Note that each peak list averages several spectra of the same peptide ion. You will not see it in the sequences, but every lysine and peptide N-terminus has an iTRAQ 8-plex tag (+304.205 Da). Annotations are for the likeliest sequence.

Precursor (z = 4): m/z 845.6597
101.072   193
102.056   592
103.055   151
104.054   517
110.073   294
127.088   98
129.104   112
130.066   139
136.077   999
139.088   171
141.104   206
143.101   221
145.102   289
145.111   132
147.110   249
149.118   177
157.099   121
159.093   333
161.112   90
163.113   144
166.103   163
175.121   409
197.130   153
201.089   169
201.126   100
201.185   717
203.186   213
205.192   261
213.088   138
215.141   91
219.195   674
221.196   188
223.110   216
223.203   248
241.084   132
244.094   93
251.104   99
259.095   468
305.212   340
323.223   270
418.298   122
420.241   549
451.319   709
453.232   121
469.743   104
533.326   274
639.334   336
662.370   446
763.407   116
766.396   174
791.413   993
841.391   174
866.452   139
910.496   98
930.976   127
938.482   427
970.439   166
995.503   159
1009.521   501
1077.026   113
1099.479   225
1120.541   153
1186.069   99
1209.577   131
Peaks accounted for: [(175.121, "y1"), (453.232, "y3"), (639.334, "y5"), (841.391, "y7"), (970.439, "y8"), (1099.479, "y9"), (766.396, "y10^2"), (866.452, "y12^2"), (930.976, "y13^2"), (995.503, "y14^2"), (1077.026, "y15^2"), (1120.541, "y16^2"), (1186.069, "y17^2"), (420.241, "b1"), (533.326, "b2"), (662.370, "b3"), (791.413, "b4"), (938.482, "b5"), (1009.521, "b6"), (1209.577, "b8-H2O"), (910.496, "a5"), (201.126, "internal-SL"), (223.110, "internal-SY-CO"), (241.084, "internal-EE-H2O"), (251.104, "internal-SY"), (259.095, "internal-EE"), (102.056, "imm. E"), (104.054, "imm. M"), (136.077, "imm. Y"), (305.212, "cleaved tag")]
Match: DLEEFAMSYEESLKEESDSVFMR
Est. probability: 99%
Molecular formula: C133[13C]14H227N33[15N]2O51S2
Matched intensity: 55%
Protein match: Uncharacterized protein YbeL (ybeL, P0AAT9)
Species: Escherichia coli

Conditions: Species of origin: Escherichia coli. Fragmented by HCD.